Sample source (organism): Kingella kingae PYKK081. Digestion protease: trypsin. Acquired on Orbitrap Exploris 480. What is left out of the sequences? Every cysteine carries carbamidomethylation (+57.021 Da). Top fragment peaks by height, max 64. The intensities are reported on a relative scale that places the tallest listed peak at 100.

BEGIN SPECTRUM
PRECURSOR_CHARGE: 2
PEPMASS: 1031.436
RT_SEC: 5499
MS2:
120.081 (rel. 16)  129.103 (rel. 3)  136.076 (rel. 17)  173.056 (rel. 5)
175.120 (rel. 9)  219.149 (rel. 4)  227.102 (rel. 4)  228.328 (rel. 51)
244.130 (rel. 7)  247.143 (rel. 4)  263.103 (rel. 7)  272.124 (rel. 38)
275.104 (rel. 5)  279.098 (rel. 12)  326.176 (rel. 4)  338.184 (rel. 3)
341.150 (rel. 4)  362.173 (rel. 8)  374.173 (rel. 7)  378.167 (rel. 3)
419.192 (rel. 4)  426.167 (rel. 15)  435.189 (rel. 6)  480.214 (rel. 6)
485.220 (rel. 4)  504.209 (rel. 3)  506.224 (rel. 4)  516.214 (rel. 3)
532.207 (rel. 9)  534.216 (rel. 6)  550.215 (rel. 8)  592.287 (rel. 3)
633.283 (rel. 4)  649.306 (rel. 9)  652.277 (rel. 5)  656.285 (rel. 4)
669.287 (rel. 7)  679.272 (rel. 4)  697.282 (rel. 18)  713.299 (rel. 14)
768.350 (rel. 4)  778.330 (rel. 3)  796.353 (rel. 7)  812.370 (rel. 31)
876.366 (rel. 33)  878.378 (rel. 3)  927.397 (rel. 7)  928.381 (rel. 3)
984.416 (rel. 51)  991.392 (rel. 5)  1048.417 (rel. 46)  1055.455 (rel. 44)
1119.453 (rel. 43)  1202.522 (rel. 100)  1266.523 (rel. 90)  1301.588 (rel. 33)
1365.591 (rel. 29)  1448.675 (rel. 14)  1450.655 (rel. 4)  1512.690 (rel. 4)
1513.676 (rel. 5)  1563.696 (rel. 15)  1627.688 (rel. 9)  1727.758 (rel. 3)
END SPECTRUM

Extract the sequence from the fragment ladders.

Since the precursor at m/z 1031.436 has charge 2+, its neutral mass is 2060.857 Da.

The y series goes from the C-terminus, and its starting value is water plus a proton (19.018):
y1 175.120: +156.102 = R
y2 338.184: +163.064 = Y
y3 485.220: +147.036 = M(+15.99)
y5 656.285: +171.065 = a gap consistent with G + N
y6 713.299: +57.014 = G
y7 876.366: +163.067 = Y
y8 991.392: +115.026 = D
y9 1048.417: +57.025 = G
y10 1119.453: +71.036 = A
y11 1266.523: +147.070 = F
y12 1365.591: +99.068 = V
y14 1627.688: +262.097 = a gap consistent with D + F, or M + M
Intact peptide (MH+) less the final y ion: 434.18 = a gap, left open

From the N-terminus, the b series, with one proton (1.007) as its origin:
b2 173.056: +172.049 = a gap consistent with D + G
b3 272.124: +99.068 = V
b4 435.189: +163.065 = Y
b5 550.215: +115.026 = D
b6 697.282: +147.067 = F
b7 796.353: +99.071 = V

Together the steps give <172.049>VYDFVFAGDYG<171.065>M(ox)YR, with each open stretch written as its mass.

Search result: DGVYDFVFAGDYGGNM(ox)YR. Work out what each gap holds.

The gap of 172.049 is DG, calculated 172.048.
The gap of 171.065 is GN, calculated 171.064.
Peptide mass: 2060.857 Da (calculated).

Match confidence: confident
Peak labels: y1 = 175.120 | y2 = 338.184 | y3 = 485.220 | y5 = 656.285 | y6 = 713.299 | y7 = 876.366 | y8 = 991.392 | y9 = 1048.417 | y10 = 1119.453 | y11 = 1266.523 | y12 = 1365.591 | y14 = 1627.688 | b2 = 173.056 | b3 = 272.124 | b4 = 435.189 | b5 = 550.215 | b6 = 697.282 | b7 = 796.353 | y5-CH4SO = 592.287 | y6-CH4SO = 649.306 | y7-CH4SO = 812.370 | y8-CH4SO = 927.397 | y9-CH4SO = 984.416 | y10-CH4SO = 1055.455 | y11-CH4SO = 1202.522 | y12-CH4SO = 1301.588 | y14-CH4SO = 1563.696 | b5-H2O = 532.207 | b6-H2O = 679.272 | a3 = 244.130 | a6 = 669.287 | int FV-CO = 219.149 | int FV = 247.143 | int DF = 263.103 | int YD = 279.098 | int DFV = 362.173 | int VYD = 378.167 | int YDF = 426.167 | immonium F = 120.081 | immonium Y = 136.076